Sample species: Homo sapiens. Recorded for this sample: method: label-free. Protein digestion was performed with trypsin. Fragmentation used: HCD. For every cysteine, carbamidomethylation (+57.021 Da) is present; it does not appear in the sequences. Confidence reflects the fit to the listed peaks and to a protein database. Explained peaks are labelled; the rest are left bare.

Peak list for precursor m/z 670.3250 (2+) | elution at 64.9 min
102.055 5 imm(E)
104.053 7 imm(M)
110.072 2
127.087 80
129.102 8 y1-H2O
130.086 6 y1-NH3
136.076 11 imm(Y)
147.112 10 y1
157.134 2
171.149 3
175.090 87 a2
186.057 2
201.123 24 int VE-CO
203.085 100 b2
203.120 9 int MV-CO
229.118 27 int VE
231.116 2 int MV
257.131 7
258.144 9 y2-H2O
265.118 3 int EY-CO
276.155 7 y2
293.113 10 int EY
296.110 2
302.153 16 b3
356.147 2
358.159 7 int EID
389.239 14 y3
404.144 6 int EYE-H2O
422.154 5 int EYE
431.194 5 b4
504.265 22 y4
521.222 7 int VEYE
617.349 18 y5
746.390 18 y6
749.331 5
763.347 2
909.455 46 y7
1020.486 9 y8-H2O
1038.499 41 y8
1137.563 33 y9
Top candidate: AMVEYEIDLQ(+0.98)K
Match confidence: 0.99
Competing matches: none in contention
Modifications: deamidation on Q10
Monoisotopic mass: 1338.6377 Da
Explained intensity: 84%
Cleavages seen: 9 of 10
Order not shown by the fragments: A1-M2